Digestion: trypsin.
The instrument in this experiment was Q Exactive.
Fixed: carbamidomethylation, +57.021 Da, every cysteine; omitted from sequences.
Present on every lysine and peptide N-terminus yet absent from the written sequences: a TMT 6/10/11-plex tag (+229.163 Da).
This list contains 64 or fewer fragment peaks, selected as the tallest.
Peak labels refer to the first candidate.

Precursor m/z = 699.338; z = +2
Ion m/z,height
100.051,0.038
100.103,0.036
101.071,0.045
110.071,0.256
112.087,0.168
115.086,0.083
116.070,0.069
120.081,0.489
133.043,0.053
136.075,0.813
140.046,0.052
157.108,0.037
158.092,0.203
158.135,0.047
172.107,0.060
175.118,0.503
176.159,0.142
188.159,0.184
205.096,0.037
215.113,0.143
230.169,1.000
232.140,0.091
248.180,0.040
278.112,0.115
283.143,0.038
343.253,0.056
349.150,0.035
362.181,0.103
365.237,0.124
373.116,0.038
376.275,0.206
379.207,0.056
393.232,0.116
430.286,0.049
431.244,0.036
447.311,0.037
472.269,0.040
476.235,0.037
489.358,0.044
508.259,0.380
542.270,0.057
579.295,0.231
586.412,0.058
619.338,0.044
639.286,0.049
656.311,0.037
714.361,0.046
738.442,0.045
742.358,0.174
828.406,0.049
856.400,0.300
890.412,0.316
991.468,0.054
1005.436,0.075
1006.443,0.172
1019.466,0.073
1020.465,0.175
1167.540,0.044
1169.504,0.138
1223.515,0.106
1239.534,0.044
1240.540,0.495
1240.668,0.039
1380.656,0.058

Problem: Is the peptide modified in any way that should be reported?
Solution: No, none.

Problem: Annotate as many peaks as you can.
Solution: y1 +R 175.118 | y2 +G 232.140 | y3 +F 379.207 | y4 +Y 542.270 | y5 +N 656.311 | y7 +AY 890.412 | y8 +D 1005.436 | b1 +Y 393.232 | b2 +D 508.259 | b3 +A 579.295 | b4 +Y 742.358 | b5 +N 856.400 | b6 +Y 1019.466 | y1-H2O 157.108 | y1-NH3 158.092 | y2-NH3 215.113 | y3-NH3 362.181 | y5-NH3 639.286 | a1 365.237 | a4 714.361 | a5 828.406 | a6 991.468 | internal FG 205.096 | internal YN 278.112 | internal AYN 349.150 | imm R-NH3 112.087 | imm F 120.081 | imm Y 136.075 | intact tag 230.169

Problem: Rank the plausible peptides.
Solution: YDAYNYFGR, 0.99

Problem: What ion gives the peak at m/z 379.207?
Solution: The peak at m/z 379.207 belongs to y3, i.e. the last 3 residues (FGR), charge 1+.

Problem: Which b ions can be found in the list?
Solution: b1, b2, b3, b4, b5 and b6.

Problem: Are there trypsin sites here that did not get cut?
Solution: Missed sites: 0.